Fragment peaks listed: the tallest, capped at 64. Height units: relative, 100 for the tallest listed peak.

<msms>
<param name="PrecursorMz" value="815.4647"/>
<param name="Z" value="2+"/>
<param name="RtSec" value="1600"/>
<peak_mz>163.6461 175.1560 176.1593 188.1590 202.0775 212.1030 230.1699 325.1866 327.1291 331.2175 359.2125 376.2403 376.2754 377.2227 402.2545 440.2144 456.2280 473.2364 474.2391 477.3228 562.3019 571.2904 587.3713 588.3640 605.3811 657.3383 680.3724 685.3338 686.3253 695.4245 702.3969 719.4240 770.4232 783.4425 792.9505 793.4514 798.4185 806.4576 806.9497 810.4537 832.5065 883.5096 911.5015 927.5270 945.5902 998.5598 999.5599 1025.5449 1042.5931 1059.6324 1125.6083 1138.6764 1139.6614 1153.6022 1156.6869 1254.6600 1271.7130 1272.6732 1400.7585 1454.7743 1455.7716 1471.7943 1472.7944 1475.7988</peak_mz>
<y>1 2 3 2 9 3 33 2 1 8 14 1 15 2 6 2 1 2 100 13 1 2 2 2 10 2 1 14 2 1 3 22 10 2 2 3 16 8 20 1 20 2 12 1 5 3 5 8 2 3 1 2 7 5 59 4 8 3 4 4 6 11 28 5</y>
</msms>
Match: [+229.1629]-EDPNILNQTK[+229.1629]
Match confidence: 99%
PTMs: a TMT 6/10/11-plex tag on the N-terminus and a TMT 6/10/11-plex tag on K10
Backbone bonds with an ion: 9 of 9
Neutral mass: 1628.915 Da
Residues the ladder does not order: none
Fragment annotation:
* 212.10 = int PN
* 230.17 = tag ion
* 325.19 = int PNI
* 327.13 = int DPN
* 331.22 = a1
* 359.21 = b1
* 376.28 = y1
* 440.21 = int DPNI
* 456.23 = b2-H2O
* 474.24 = b2
* 477.32 = y2
* 571.29 = b3
* 587.37 = y3-H2O
* 605.38 = y3
* 657.34 = a4
* 680.37 = int PNILNQ
* 685.33 = b4
* 702.40 = y4-NH3
* 719.42 = y4
* 770.42 = a5
* 798.42 = b5
* 806.46 = p-H2O 2+
* 806.95 = p-NH3 2+
* 832.51 = y5
* 883.51 = a6
* 911.50 = b6
* 945.59 = y6
* 1025.54 = b7
* 1059.63 = y7
* 1125.61 = a8
* 1138.68 = y8-H2O
* 1139.66 = y8-NH3
* 1153.60 = b8
* 1156.69 = y8
* 1254.66 = b9
* 1271.71 = y9

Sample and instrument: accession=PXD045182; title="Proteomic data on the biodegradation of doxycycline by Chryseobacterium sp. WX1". Organism: Chryseobacterium sp. P567. enzyme=trypsin. Instrument and fragmentation method: Orbitrap Exploris 480, HCD.